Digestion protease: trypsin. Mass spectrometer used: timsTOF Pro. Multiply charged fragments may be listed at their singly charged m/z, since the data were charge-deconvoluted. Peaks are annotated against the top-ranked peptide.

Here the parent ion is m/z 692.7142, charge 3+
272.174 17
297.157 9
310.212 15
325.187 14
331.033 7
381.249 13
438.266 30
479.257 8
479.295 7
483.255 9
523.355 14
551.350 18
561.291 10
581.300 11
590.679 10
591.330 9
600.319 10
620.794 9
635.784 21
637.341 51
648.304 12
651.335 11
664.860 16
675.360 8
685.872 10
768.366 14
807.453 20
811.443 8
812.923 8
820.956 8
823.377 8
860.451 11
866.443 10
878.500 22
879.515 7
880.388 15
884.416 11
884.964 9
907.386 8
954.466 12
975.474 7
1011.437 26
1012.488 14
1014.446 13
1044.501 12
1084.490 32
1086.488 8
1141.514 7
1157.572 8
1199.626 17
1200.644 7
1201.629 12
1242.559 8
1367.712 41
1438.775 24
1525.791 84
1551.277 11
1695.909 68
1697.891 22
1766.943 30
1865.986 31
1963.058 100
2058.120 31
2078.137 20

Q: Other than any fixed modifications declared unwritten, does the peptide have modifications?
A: No modification to report.

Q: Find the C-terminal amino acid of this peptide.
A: Arginine [R].

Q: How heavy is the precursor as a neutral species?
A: Subtract 1.00728 from the m/z and multiply the result by 3: 2075.121 Da.

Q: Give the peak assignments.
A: {"b3": 310.212, "int. PVAG": 325.187, "b4": 381.249, "b5": 438.266, "b6": 551.350, "y11^2": 600.319, "y5": 637.341, "y13-H2O^2": 675.360, "y7": 807.453, "y8": 878.500, "y11": 1199.626, "y13": 1367.712, "y14": 1438.775, "y15": 1525.791, "y17": 1695.909, "y18": 1766.943, "y19": 1865.986, "y20": 1963.058}

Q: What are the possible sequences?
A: LPVAGLSAPAPSHAGLPVHER (99%)

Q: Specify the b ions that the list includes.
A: b3, b4, b5 and b6.